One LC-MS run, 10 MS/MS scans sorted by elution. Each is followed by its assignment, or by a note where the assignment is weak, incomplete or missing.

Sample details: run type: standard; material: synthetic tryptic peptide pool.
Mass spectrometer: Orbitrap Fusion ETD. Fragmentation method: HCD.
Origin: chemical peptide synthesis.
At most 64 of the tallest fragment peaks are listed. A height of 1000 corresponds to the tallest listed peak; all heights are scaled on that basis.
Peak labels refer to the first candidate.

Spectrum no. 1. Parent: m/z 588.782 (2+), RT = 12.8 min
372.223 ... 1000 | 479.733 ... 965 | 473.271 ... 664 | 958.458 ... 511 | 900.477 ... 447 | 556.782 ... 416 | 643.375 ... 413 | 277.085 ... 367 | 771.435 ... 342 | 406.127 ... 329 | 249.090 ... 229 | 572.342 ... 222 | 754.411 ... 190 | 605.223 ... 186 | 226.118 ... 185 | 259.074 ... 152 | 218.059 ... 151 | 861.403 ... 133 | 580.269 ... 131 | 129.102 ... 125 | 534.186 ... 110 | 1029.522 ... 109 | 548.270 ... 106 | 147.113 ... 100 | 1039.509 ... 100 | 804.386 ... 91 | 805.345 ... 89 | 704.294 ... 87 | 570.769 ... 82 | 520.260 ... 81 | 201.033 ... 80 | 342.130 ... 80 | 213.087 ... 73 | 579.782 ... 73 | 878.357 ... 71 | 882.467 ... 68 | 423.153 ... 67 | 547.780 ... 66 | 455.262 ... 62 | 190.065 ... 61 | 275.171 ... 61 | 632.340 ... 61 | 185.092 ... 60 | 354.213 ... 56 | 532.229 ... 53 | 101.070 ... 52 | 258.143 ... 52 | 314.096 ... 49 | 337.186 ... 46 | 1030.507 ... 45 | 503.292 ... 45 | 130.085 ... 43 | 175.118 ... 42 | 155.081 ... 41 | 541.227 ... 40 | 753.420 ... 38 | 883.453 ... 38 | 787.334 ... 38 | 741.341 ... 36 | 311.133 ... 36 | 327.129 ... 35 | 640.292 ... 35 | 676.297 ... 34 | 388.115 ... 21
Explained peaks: 147.113 -> y1 +K, 275.171 -> y2 +Q, 372.223 -> y3 +P, 473.271 -> y4 +T, 572.342 -> y5 +V, 643.375 -> y6 +A, 771.435 -> y7 +Q, 900.477 -> y8 +E, 1029.522 -> y9 +E, 277.085 -> b2 +M[Oxidation]E, 406.127 -> b3 +E, 534.186 -> b4 +Q, 605.223 -> b5 +A, 704.294 -> b6 +V, 805.345 -> b7 +T, 129.102 -> y1-H2O, 130.085 -> y1-NH3, 258.143 -> y2-NH3, 354.213 -> y3-H2O, 455.262 -> y4-H2O, 753.420 -> y7-H2O, 754.411 -> y7-NH3, 882.467 -> y8-H2O, 883.453 -> y8-NH3, 213.087 -> b2-CH4SO, 259.074 -> b2-H2O, 342.130 -> b3-CH4SO, 388.115 -> b3-H2O, 541.227 -> b5-CH4SO, 640.292 -> b6-CH4SO, 741.341 -> b7-CH4SO, 787.334 -> b7-H2O, 249.090 -> a2, 676.297 -> a6, 556.782 -> parent-CH4SO++, 580.269 -> parent-NH3++, 226.118 -> int PQ, 101.070 -> imm. Q
Candidate: M[Oxidation]EEQAVTPQK [confident]

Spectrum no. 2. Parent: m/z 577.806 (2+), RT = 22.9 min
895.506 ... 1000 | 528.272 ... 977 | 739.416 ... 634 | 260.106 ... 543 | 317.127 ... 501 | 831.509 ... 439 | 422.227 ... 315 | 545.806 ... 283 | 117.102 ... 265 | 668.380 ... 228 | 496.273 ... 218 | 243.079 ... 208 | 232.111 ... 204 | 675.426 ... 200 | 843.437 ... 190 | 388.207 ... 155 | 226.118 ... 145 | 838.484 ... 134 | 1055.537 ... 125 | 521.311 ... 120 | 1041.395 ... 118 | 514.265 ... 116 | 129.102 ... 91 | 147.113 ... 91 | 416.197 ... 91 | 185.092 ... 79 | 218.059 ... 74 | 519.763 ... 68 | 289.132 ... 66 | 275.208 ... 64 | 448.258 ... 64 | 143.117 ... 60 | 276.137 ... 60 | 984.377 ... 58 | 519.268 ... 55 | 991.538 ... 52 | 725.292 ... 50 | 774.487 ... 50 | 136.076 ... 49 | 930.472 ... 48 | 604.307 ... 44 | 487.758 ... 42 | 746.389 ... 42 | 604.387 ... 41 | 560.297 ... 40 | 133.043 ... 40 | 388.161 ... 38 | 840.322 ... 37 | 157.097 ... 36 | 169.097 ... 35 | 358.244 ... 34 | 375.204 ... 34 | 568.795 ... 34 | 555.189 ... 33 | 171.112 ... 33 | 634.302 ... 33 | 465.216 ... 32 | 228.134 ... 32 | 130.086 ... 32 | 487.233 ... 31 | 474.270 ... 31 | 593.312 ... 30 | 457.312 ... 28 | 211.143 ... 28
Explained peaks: 147.113 -> y1 +K, 275.208 -> y2 +K, 521.311 -> y4 +VM[Oxidation], 668.380 -> y5 +F, 739.416 -> y6 +A, 838.484 -> y7 +V, 895.506 -> y8 +G, 448.258 -> y8++, 1055.537 -> y9 +C[Carbamidomethyl], 528.272 -> y9++, 260.106 -> b2 +VC[Carbamidomethyl], 317.127 -> b3 +G, 416.197 -> b4 +V, 487.233 -> b5 +A, 634.302 -> b6 +F, 129.102 -> y1-H2O, 130.086 -> y1-NH3, 358.244 -> y3-CH4SO, 457.312 -> y4-CH4SO, 604.387 -> y5-CH4SO, 675.426 -> y6-CH4SO, 774.487 -> y7-CH4SO, 831.509 -> y8-CH4SO, 991.538 -> y9-CH4SO, 496.273 -> y9-CH4SO++, 519.763 -> y9-NH3++, 232.111 -> a2, 289.132 -> a3, 388.207 -> a4, 545.806 -> parent-CH4SO++, 143.117 -> int VA-CO, 157.097 -> int GV, 171.112 -> int VA, 218.059 -> int C[Carbamidomethyl]G, 228.134 -> int GVA, 276.137 -> int M[Oxidation]K, 375.204 -> int VM[Oxidation]K, 388.161 -> int C[Carbamidomethyl]GVA, 465.216 -> int AFVM[Oxidation], 133.043 -> imm. C(cam)
Candidate: VC[Carbamidomethyl]GVAFVM[Oxidation]KK [confident]

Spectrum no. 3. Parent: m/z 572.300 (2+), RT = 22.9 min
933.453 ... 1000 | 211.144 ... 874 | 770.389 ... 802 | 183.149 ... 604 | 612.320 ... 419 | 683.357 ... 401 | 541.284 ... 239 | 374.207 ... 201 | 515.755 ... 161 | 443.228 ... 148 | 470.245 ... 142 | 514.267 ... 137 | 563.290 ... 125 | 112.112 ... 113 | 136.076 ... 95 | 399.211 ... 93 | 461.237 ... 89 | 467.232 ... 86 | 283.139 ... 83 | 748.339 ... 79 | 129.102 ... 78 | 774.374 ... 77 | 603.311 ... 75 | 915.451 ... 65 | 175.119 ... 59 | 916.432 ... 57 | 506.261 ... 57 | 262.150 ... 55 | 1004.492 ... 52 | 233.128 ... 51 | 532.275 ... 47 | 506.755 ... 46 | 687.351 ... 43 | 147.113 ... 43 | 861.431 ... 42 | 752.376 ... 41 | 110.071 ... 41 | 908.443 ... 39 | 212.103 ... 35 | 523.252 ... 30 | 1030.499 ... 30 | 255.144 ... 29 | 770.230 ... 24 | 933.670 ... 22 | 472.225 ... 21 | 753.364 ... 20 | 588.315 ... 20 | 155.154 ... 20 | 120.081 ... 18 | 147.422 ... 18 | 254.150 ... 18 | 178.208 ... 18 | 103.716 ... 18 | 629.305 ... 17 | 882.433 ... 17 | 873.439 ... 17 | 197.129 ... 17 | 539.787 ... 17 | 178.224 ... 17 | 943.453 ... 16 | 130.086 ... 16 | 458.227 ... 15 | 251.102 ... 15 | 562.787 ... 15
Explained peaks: 175.119 -> y1 +R, 262.150 -> y2 +S, 399.211 -> y3 +H, 470.245 -> y4 +A, 541.284 -> y5 +A, 612.320 -> y6 +A, 683.357 -> y7 +A, 770.389 -> y8 +S, 933.453 -> y9 +Y, 467.232 -> y9++, 1004.492 -> y10 +A, 211.144 -> b2 +[Delta:H(2)C(2)]-LA, 374.207 -> b3 +Y, 461.237 -> b4 +S, 532.275 -> b5 +A, 603.311 -> b6 +A, 752.376 -> y8-H2O, 753.364 -> y8-NH3, 916.432 -> y9-NH3, 458.227 -> y9-H2O++, 443.228 -> b4-H2O, 514.267 -> b5-H2O, 112.112 -> a1, 183.149 -> a2, 563.290 -> parent-H2O++, 251.102 -> int YS, 110.071 -> imm. H, 136.076 -> imm. Y
Candidate: [Delta:H(2)C(2)]-LAYSAAAAHSR [leaning]

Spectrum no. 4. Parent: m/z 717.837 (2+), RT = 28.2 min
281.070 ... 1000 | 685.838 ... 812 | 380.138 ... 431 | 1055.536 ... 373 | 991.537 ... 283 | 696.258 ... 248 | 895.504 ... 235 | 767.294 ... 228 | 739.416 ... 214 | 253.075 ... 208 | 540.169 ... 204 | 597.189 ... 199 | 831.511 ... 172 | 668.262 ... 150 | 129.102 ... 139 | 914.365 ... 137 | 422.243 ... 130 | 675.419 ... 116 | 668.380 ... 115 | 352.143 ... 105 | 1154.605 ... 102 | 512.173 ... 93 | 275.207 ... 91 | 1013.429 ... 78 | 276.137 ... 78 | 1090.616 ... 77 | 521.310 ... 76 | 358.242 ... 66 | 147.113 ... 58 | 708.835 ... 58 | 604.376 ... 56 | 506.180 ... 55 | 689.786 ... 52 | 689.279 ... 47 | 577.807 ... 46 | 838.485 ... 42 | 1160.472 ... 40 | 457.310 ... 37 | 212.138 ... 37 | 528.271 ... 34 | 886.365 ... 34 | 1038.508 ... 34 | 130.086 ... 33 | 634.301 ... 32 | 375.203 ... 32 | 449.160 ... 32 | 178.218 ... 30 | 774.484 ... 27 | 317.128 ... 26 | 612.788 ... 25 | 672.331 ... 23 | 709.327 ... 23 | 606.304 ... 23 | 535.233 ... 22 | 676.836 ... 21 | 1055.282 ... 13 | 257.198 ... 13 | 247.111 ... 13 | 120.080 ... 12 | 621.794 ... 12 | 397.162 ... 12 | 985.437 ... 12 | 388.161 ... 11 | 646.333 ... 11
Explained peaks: 147.113 -> y1 +K, 275.207 -> y2 +K, 422.243 -> y3 +M[Oxidation], 521.310 -> y4 +V, 668.380 -> y5 +F, 739.416 -> y6 +A, 838.485 -> y7 +V, 895.504 -> y8 +G, 1055.536 -> y9 +C[Carbamidomethyl], 528.271 -> y9++, 1154.605 -> y10 +V, 577.807 -> y10++, 646.333 -> y11++ +H, 281.070 -> b2 +C[Pyro-carbamidomethyl]H, 380.138 -> b3 +V, 540.169 -> b4 +C[Carbamidomethyl], 597.189 -> b5 +G, 696.258 -> b6 +V, 767.294 -> b7 +A, 914.365 -> b8 +F, 1013.429 -> b9 +V, 1160.472 -> b10 +M[Oxidation], 129.102 -> y1-H2O, 130.086 -> y1-NH3, 257.198 -> y2-H2O, 358.242 -> y3-CH4SO, 457.310 -> y4-CH4SO, 604.376 -> y5-CH4SO, 675.419 -> y6-CH4SO, 774.484 -> y7-CH4SO, 831.511 -> y8-CH4SO, 991.537 -> y9-CH4SO, 1038.508 -> y9-NH3, 1090.616 -> y10-CH4SO, 253.075 -> a2, 352.143 -> a3, 512.173 -> a4, 668.262 -> a6, 886.365 -> a8, 985.437 -> a9, 685.838 -> parent-CH4SO++, 708.835 -> parent-H2O++, 709.327 -> parent-NH3++, 247.111 -> int VM[Oxidation], 276.137 -> int M[Oxidation]K, 317.128 -> int VC[Carbamidomethyl]G, 375.203 -> int VM[Oxidation]K, 388.161 -> int C[Carbamidomethyl]GVA, 397.162 -> int HVC[Carbamidomethyl], 120.080 -> imm. F
Candidate: C[Pyro-carbamidomethyl]HVC[Carbamidomethyl]GVAFVM[Oxidation]KK [fairly confident]

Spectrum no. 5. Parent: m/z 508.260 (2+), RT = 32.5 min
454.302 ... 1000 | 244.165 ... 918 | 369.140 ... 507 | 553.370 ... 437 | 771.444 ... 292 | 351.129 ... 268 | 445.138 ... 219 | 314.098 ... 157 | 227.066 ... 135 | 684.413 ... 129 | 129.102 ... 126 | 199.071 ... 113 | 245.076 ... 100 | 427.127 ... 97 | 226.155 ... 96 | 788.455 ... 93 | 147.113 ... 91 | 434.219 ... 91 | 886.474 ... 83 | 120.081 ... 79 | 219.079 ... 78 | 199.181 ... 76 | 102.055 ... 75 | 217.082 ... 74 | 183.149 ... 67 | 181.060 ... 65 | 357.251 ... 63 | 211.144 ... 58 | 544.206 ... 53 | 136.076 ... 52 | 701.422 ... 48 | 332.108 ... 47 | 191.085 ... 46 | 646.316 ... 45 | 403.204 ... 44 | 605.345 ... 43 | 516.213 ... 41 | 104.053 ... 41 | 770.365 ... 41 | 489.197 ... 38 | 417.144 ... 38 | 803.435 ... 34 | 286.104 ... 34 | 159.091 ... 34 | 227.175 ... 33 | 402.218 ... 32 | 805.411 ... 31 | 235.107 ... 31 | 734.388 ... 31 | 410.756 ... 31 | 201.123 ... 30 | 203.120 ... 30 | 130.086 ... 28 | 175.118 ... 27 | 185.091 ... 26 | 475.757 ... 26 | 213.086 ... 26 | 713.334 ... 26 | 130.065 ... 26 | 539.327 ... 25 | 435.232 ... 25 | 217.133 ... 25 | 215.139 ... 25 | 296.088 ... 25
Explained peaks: 147.113 -> y1 +K, 244.165 -> y2 +P, 357.251 -> y3 +L, 454.302 -> y4 +P, 553.370 -> y5 +V, 684.413 -> y6 +M, 771.444 -> y7 +S, 886.474 -> y8 +D, 245.076 -> b2 +ED, 332.108 -> b3 +S, 129.102 -> y1-H2O, 130.086 -> y1-NH3, 226.155 -> y2-H2O, 435.232 -> y8-NH3++, 227.066 -> b2-H2O, 314.098 -> b3-H2O, 445.138 -> b4-H2O, 544.206 -> b5-H2O, 102.055 -> a1, 217.082 -> a2, 183.149 -> int PL-CO, 191.085 -> int SM-CO, 211.144 -> int PL, 219.079 -> int SM, 104.053 -> imm. M
Candidate: EDSMVPLPK [confident]

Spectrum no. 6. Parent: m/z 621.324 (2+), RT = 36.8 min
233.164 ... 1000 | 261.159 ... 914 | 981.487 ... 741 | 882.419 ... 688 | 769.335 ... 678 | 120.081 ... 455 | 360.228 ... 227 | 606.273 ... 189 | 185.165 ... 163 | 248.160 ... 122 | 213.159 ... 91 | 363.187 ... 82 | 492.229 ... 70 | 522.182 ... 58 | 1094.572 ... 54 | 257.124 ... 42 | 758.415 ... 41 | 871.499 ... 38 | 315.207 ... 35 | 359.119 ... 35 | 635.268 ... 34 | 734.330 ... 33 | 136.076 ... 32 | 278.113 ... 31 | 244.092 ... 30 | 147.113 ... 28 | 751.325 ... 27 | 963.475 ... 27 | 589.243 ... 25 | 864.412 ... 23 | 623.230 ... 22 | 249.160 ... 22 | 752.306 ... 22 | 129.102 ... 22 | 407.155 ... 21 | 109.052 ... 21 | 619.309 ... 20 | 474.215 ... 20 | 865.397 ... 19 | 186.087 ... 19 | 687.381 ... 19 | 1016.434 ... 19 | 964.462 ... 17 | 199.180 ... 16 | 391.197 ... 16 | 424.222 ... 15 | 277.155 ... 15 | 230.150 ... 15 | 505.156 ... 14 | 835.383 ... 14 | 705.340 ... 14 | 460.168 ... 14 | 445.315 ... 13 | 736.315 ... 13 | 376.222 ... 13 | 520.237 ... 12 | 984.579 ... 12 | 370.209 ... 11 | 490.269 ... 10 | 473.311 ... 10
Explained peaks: 147.113 -> y1 +K, 248.160 -> y2 +T, 363.187 -> y3 +D, 492.229 -> y4 +E, 606.273 -> y5 +N, 769.335 -> y6 +Y, 882.419 -> y7 +I, 981.487 -> y8 +V, 1094.572 -> y9 +L, 261.159 -> b2 +FL, 360.228 -> b3 +V, 473.311 -> b4 +I, 129.102 -> y1-H2O, 230.150 -> y2-H2O, 474.215 -> y4-H2O, 589.243 -> y5-NH3, 751.325 -> y6-H2O, 752.306 -> y6-NH3, 864.412 -> y7-H2O, 865.397 -> y7-NH3, 963.475 -> y8-H2O, 964.462 -> y8-NH3, 233.164 -> a2, 445.315 -> a4, 185.165 -> int LV-CO, 213.159 -> int LV, 244.092 -> int NE, 249.160 -> int IY-CO, 277.155 -> int IY, 278.113 -> int YN, 359.119 -> int NED, 376.222 -> int VIY, 391.197 -> int IYN, 407.155 -> int YNE, 460.168 -> int NEDT, 490.269 -> int VIYN, 520.237 -> int IYNE, 522.182 -> int YNED, 120.081 -> imm. F, 136.076 -> imm. Y
Candidate: FLVIYNEDTK [confident]

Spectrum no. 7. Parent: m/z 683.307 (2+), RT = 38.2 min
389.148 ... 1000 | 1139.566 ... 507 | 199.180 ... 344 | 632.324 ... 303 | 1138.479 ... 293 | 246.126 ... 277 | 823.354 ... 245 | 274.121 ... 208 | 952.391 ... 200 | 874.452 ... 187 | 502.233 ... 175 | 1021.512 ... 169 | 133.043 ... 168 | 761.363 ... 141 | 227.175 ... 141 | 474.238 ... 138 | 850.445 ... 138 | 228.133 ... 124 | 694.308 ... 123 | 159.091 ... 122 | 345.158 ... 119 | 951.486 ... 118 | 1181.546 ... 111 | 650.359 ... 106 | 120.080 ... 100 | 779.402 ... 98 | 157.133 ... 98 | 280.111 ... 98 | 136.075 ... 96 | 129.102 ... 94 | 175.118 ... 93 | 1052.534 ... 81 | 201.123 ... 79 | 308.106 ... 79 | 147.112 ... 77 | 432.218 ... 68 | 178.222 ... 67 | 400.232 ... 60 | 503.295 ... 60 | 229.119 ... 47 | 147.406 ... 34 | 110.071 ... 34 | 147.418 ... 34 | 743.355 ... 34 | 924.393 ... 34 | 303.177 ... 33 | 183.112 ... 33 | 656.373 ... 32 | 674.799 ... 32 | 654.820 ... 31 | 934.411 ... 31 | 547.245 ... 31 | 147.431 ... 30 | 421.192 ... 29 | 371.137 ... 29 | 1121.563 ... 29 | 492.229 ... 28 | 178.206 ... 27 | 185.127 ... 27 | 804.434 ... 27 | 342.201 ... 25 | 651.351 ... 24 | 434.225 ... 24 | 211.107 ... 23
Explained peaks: 175.118 -> y1 +R, 303.177 -> y2 +Q, 432.218 -> y3 +E, 547.245 -> y4 +D, 694.308 -> y5 +F, 823.354 -> y6 +E, 952.391 -> y7 +E, 1138.479 -> y8 +W, 228.133 -> b2 +LN, 211.107 -> b2-NH3, 674.799 -> parent-NH3++, 120.080 -> imm. F, 159.091 -> imm. W
Candidate: LNWEEFDEQR [confident]

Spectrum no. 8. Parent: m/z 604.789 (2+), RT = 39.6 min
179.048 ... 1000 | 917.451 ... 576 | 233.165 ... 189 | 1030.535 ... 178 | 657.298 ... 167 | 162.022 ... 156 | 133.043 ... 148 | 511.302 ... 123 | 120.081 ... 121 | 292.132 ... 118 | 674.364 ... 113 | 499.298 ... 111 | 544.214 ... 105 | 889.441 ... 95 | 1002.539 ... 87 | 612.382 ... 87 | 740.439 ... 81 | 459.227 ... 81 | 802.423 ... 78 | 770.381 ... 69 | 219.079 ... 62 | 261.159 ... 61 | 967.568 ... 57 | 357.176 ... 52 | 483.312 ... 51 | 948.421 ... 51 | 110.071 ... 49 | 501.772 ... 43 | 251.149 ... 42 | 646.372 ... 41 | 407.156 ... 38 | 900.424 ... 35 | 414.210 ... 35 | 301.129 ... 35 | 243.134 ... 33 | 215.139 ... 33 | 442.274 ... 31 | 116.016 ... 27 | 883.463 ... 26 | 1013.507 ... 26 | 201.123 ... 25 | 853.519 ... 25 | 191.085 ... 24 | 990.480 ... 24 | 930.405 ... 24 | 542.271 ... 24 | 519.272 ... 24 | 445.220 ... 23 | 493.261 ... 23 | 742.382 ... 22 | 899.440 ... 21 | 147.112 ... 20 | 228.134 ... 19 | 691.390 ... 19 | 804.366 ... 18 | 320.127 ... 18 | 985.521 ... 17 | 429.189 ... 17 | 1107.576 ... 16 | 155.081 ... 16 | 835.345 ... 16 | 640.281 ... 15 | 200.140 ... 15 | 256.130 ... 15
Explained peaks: 179.048 -> y1 +C[Carbamidomethyl], 292.132 -> y2 +L, 407.156 -> y3 +D, 835.345 -> y6 +HYQ, 948.421 -> y7 +L, 261.159 -> b2 +FI, 511.302 -> b4 +LH, 674.364 -> b5 +Y, 802.423 -> b6 +Q, 917.451 -> b7 +D, 459.227 -> b7++, 1030.535 -> b8 +L, 930.405 -> y7-H2O, 899.440 -> b7-H2O, 900.424 -> b7-NH3, 1013.507 -> b8-NH3, 233.165 -> a2, 483.312 -> a4, 646.372 -> a5, 1002.539 -> a8, 251.149 -> int LH, 301.129 -> int HY, 357.176 -> int QDL, 414.210 -> int LHY, 429.189 -> int HYQ, 542.271 -> int LHYQ, 544.214 -> int HYQD, 110.071 -> imm. H, 120.081 -> imm. F, 133.043 -> imm. C(cam)
Candidate: FILHYQDLC[Carbamidomethyl] [fairly confident]

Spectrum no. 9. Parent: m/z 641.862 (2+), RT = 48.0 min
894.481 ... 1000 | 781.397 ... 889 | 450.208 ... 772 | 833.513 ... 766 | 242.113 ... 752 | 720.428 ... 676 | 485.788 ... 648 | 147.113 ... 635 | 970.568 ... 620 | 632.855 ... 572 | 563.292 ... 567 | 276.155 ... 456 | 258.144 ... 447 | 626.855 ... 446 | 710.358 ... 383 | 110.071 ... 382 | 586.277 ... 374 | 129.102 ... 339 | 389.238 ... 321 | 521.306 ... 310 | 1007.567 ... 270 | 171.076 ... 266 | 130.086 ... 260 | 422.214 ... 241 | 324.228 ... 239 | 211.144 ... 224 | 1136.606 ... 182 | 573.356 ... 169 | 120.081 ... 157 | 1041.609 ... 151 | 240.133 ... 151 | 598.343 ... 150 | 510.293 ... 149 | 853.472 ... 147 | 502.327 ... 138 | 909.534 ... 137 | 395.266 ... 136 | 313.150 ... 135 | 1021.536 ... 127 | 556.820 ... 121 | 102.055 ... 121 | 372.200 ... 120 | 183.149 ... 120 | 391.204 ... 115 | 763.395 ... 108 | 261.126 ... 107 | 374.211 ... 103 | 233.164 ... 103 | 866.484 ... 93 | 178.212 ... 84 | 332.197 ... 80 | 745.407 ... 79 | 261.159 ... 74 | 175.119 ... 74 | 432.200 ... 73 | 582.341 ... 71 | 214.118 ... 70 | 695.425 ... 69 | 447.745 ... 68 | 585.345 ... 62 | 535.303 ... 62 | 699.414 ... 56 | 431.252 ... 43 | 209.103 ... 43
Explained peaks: 147.113 -> y1 +K, 276.155 -> y2 +E, 389.238 -> y3 +L, 502.327 -> y4 +L, 573.356 -> y5 +A, 720.428 -> y6 +F, 833.513 -> y7 +L, 970.568 -> y8 +H, 485.788 -> y8++, 1041.609 -> y9 +A, 521.306 -> y9++, 556.820 -> y10++ +A, 171.076 -> b2 +[Delta:H(2)C(2)]-SG, 242.113 -> b3 +A, 313.150 -> b4 +A, 450.208 -> b5 +H, 563.292 -> b6 +L, 710.358 -> b7 +F, 781.397 -> b8 +A, 391.204 -> b8++, 894.481 -> b9 +L, 447.745 -> b9++, 1007.567 -> b10 +L, 1136.606 -> b11 +E, 129.102 -> y1-H2O, 130.086 -> y1-NH3, 258.144 -> y2-H2O, 432.200 -> b5-H2O, 214.118 -> a3, 422.214 -> a5, 535.303 -> a6, 866.484 -> a9, 632.855 -> parent-H2O++, 209.103 -> int AH, 233.164 -> int LF-CO, 261.159 -> int LF, 332.197 -> int LFA, 102.055 -> imm. E, 110.071 -> imm. H, 120.081 -> imm. F
Candidate: [Delta:H(2)C(2)]-SGAAHLFALLEK [leaning]

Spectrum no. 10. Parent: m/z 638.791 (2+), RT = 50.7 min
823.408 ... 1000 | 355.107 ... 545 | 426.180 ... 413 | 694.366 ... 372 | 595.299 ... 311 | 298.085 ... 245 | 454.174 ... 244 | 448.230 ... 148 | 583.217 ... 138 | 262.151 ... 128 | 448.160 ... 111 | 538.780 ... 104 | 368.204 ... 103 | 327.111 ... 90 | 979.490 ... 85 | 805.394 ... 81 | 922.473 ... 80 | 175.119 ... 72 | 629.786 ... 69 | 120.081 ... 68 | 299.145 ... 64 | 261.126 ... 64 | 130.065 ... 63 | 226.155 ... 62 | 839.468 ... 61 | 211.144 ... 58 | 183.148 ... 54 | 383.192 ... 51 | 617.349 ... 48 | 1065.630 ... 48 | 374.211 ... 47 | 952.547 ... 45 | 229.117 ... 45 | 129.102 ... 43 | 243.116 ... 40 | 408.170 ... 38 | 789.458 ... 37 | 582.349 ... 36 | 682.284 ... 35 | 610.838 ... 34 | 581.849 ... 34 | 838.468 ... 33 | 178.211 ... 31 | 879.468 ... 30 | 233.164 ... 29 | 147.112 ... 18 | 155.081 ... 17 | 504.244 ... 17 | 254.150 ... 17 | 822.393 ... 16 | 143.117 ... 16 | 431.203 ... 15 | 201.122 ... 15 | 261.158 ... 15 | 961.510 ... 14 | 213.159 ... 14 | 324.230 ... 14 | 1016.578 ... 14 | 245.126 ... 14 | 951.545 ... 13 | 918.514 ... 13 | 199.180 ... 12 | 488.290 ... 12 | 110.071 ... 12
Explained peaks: 175.119 -> y1 +R, 262.151 -> y2 +S, 448.230 -> y3 +W, 595.299 -> y4 +F, 694.366 -> y5 +V, 823.408 -> y6 +E, 922.473 -> y7 +V, 979.490 -> y8 +G, 538.780 -> y9++ +P, 298.085 -> b3 +C[Pyro-carbamidomethyl]GP, 355.107 -> b4 +G, 454.174 -> b5 +V, 583.217 -> b6 +E, 682.284 -> b7 +V, 245.126 -> y2-NH3, 431.203 -> y3-NH3, 805.394 -> y6-H2O, 327.111 -> a4, 426.180 -> a5, 629.786 -> parent-H2O++, 155.081 -> int GP, 201.122 -> int VE-CO, 229.117 -> int VE, 254.150 -> int PGV, 383.192 -> int PGVE, 120.081 -> imm. F
Candidate: C[Pyro-carbamidomethyl]GPGVEVFWSR [leaning]